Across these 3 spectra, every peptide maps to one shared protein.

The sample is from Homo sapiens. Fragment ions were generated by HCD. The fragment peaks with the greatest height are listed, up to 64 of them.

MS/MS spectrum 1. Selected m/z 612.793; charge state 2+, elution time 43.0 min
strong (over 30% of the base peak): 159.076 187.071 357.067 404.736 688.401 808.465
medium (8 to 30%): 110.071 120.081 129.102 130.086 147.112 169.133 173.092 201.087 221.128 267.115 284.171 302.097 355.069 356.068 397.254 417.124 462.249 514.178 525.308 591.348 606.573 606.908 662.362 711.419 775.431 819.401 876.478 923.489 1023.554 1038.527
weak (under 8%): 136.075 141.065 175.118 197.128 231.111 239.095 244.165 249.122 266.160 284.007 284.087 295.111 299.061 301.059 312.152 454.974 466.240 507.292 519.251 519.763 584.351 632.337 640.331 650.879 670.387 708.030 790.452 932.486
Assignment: DADDPVSQLHK (prob. 99%)
Matched peaks: 110.071 = imm. H, 129.102 = y1-18, 130.086 = y1-17, 147.112 = y1, 159.076 = a2, 169.133 = int. PV-28, 187.071 = b2, 197.128 = int. PV, 266.160 = y2-18, 284.087 = b3-18, 284.171 = y2, 302.097 = b3, 312.152 = int. DPV, 397.254 = y3, 404.736 = y7(2+), 417.124 = b4, 462.249 = y8(2+), 466.240 = int. SQLH, 514.178 = b5, 519.763 = y9(2+), 525.308 = y4, 662.362 = int. PVSQLH, 711.419 = y6, 790.452 = y7-18, 808.465 = y7, 923.489 = y8, 1038.527 = y9

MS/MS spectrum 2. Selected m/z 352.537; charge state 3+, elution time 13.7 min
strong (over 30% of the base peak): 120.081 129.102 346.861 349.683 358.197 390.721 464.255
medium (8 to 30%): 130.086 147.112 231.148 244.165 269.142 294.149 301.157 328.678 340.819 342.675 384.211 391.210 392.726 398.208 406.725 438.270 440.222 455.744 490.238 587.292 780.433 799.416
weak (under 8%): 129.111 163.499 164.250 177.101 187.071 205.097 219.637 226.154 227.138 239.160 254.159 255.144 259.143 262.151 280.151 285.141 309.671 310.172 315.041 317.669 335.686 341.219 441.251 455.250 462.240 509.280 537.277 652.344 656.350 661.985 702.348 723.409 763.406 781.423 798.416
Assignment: KFGERPPPK (prob. 99%)
Matched peaks: 120.081 = imm. F, 129.102 = y1-18, 130.086 = y1-17, 147.112 = y1, 177.101 = int. FG-28, 187.071 = int. GE, 205.097 = int. FG, 219.637 = y4(2+), 226.154 = y2-18, 227.138 = y2-17, 244.165 = y2, 254.159 = int. RP, 259.143 = b2-17, 301.157 = b5-17(2+), 309.671 = b5(2+), 341.219 = y3, 346.861 = precursor-17(3+), 349.683 = b6-17(2+), 358.197 = b6(2+), 390.721 = y7(2+), 398.208 = b7-17(2+), 406.725 = b7(2+), 438.270 = y4, 440.222 = int. GERP, 455.250 = b8(2+), 455.744 = y8-17(2+), 464.255 = y8(2+), 490.238 = int. FGER, 723.409 = y6, 763.406 = y7-17, 780.433 = y7

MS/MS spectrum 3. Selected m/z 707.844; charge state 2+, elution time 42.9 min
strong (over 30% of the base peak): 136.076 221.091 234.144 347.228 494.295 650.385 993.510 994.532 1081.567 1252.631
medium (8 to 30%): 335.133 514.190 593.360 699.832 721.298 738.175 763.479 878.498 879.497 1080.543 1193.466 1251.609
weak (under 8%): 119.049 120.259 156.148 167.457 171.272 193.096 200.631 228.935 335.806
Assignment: YGNSDDIGVFLSK (prob. 99%)
Matched peaks: 136.076 = imm. Y, 193.096 = a2, 221.091 = b2, 234.144 = y2, 335.133 = b3, 347.228 = y3, 494.295 = y4, 593.360 = y5, 650.385 = y6, 763.479 = y7, 878.498 = y8, 993.510 = y9, 1080.543 = y10, 1251.609 = y12

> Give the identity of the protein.
Recombining binding protein suppressor of hairless (RBPJ, Q06330).

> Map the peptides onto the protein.
KFGERPPPK (21-29), YGNSDDIGVFLSK (147-159), DADDPVSQLHK (275-285).

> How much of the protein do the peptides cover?
7% of the protein: 33 of 500 residues.